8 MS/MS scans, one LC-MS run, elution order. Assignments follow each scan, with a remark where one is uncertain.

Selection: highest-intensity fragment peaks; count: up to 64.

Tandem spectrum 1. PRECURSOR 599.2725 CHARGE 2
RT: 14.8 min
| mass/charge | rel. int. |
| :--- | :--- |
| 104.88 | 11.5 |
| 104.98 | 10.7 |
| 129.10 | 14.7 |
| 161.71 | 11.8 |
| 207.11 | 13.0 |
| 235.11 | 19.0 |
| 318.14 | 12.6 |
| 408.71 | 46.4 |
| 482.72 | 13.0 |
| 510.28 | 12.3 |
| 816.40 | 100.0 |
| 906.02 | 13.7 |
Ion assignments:
m/z 816.40: y7
m/z 408.71: y7^2+
m/z 235.11: b2
m/z 207.11: a2
m/z 318.14: b3-CH4SO
Assignment: SFM[Oxidation]PPTQSMR, probability 60%

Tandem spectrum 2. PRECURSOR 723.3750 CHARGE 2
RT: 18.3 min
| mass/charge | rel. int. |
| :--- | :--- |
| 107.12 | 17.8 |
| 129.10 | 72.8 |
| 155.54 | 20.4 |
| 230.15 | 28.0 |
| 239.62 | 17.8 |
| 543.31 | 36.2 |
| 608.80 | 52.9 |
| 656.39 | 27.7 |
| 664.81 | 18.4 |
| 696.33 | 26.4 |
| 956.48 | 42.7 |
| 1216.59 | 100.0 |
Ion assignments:
m/z 1216.59: y10
m/z 129.10: y1-H2O
m/z 608.80: y10^2+
m/z 956.48: y8
m/z 230.15: b2
m/z 696.33: y6
Assignment: KTPYFINTGNYK, probability 90%

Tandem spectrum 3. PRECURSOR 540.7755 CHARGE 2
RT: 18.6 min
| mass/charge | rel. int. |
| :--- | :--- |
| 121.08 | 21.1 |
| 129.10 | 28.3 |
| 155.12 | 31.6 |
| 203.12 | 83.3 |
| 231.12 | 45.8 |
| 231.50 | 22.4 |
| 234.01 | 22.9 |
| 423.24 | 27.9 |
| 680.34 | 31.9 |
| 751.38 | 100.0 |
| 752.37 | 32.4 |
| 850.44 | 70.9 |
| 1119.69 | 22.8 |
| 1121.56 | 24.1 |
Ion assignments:
m/z 751.38: y7
m/z 203.12: a2
m/z 850.44: y8
m/z 231.12: b2
m/z 680.34: y6
m/z 423.24: y3
Assignment: VMVAAADTFR, probability 90%

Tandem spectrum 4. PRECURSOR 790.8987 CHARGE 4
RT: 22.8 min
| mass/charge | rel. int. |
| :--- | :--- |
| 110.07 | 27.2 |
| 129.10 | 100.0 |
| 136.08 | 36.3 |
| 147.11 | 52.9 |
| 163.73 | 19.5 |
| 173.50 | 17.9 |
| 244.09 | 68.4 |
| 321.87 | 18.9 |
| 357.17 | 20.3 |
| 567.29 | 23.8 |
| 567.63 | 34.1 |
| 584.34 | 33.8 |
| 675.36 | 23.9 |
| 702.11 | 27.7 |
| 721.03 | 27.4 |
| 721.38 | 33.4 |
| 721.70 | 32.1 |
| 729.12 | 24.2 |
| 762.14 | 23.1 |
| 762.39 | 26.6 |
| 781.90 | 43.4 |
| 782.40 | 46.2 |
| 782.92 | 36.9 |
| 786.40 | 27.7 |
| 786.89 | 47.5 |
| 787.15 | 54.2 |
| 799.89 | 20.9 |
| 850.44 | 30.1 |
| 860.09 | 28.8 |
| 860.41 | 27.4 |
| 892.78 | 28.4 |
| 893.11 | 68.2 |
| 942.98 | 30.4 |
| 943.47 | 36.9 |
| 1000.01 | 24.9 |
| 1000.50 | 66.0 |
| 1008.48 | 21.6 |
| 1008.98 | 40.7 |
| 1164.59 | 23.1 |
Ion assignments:
m/z 129.10: y1-H2O
m/z 244.09: b3
m/z 893.11: y26^3+ M+1
m/z 1000.50: b10
m/z 147.11: y1
m/z 782.40: y16^2+ M+1
m/z 781.90: y16^2+
m/z 1008.98: b20^2+ M+1
m/z 136.08: Y immonium
m/z 567.63: y17^3+ M+1
m/z 584.34: b6
m/z 942.98: y19^2+
m/z 850.44: y17^2+
m/z 892.78: y26^3+
m/z 786.40: b8
m/z 721.03: y21^3+
m/z 110.07: H immonium
m/z 762.39: y30^4+ M+1
m/z 675.36: y7
m/z 567.29: y17^3+
m/z 762.14: y30^4+
m/z 1008.48: b20^2+
m/z 799.89: b15^2+
m/z 357.17: b4
Assignment: DGALKVSDVDYINAHGTSTALNDKGETAAVK, probability 90%

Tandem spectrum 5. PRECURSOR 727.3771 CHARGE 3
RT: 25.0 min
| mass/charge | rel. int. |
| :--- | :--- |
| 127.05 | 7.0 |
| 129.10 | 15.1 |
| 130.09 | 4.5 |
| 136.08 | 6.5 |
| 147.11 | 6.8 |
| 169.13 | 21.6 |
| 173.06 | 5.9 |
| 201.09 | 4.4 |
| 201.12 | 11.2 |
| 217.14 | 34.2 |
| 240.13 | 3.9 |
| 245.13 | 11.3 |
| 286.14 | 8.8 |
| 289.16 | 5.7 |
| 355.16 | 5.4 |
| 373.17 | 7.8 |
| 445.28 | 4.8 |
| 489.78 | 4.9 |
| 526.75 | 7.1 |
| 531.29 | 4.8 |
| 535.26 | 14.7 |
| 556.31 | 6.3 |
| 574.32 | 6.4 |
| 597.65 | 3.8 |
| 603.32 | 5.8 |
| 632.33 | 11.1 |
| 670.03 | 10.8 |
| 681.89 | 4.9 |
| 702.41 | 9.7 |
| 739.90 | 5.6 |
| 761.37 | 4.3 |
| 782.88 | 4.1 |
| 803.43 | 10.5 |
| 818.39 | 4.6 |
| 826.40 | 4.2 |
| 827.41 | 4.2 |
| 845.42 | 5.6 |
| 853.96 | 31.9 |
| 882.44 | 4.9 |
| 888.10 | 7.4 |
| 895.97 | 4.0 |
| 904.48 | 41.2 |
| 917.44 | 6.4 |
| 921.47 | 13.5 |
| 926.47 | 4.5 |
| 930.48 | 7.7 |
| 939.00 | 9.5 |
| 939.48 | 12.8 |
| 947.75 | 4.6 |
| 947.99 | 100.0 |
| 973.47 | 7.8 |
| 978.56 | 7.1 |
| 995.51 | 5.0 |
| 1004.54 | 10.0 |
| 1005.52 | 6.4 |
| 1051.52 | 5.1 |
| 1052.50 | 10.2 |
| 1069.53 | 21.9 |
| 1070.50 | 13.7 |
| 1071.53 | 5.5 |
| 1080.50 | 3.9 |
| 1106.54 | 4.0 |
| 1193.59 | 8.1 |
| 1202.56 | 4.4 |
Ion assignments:
m/z 947.99: y16^2+
m/z 904.48: y15^2+
m/z 853.96: y14^2+
m/z 1069.53: b10-H2O
m/z 129.10: y1-H2O
m/z 535.26: b10-H2O^2+
m/z 1070.50: b10-NH3
m/z 939.48: y16-NH3^2+
m/z 201.12: internal IS
m/z 632.33: y16^3+
m/z 670.03: y17^3+
m/z 803.43: y13^2+
m/z 1004.54: y17^2+
m/z 702.41: y6
m/z 939.00: y16-H2O^2+
m/z 286.14: b3
m/z 373.17: b4
m/z 978.56: y8
m/z 147.11: y1
m/z 136.08: Y immonium
m/z 574.32: y5
m/z 556.31: y5-H2O
m/z 173.06: b2
m/z 355.16: b4-H2O
m/z 489.78: y8^2+
m/z 681.89: y11^2+
m/z 445.28: y4
m/z 130.09: y1-NH3
m/z 1202.56: b11
m/z 895.97: y15-NH3^2+
Assignment: GDISTTQDRLDYIKENALK, probability 99%

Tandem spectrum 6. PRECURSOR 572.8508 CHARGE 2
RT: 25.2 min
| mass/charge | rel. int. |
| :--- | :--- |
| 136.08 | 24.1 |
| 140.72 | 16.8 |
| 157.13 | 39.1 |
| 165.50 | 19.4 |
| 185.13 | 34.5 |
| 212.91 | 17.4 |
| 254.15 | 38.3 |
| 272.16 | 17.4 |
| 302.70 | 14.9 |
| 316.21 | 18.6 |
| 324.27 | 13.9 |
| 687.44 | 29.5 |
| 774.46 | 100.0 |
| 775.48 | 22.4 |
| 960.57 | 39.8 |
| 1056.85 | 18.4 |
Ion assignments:
m/z 774.46: y8
m/z 960.57: y10
m/z 157.13: a2
m/z 254.15: b3-H2O
m/z 185.13: b2
m/z 687.44: y7
m/z 272.16: b3
Assignment: LASVSGISAIVK, probability 90%

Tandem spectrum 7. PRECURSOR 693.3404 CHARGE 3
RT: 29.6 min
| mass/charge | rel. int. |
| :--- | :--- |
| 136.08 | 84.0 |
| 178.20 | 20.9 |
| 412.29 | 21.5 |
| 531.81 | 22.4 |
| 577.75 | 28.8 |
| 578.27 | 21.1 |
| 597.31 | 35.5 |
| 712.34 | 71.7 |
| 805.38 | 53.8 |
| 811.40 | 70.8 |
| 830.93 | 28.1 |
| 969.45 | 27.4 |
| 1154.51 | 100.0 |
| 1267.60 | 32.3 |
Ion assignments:
m/z 1154.51: b10
m/z 136.08: Y immonium
m/z 712.34: y5
m/z 811.40: y6
m/z 805.38: b7
m/z 597.31: y4
m/z 1267.60: b11
m/z 577.75: b10^2+
Assignment: YGVRAEEYADLVDMYRK, probability 90%

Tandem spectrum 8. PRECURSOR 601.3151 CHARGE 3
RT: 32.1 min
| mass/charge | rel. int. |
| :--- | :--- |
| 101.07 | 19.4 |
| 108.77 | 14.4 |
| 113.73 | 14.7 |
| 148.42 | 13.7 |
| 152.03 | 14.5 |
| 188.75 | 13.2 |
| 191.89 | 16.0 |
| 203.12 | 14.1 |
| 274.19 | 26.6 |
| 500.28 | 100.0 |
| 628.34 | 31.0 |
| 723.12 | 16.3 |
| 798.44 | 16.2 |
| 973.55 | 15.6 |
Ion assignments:
m/z 500.28: y4
m/z 628.34: y5
m/z 274.19: y2
m/z 101.07: Q immonium
m/z 798.44: y7
Assignment: IGVAQAFMGEGLQPEVR, probability 90%

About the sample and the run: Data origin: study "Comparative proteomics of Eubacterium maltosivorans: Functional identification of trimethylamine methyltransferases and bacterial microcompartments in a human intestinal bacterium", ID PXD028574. Species: Eubacterium maltosivorans. Eubacterium maltosivorans, a human gut bacterium, was grown on different quaternary amines (carnitine, choline, betaine) and a further condition to identify proteins such as trimethylamine methyltransferases and bacterial microcompartment proteins involved in their degradation. Each condition was done in two biological replicates and analysed by shotgun proteomics. Sample details: material: cells; medium: basal medium with 2.5 g/L peptone and 2.5 g/L yeast extract; time: late exponential phase. Proteins were cut into peptides with trypsin. MS2 spectra: HCD, acquired on Orbitrap Exploris 480.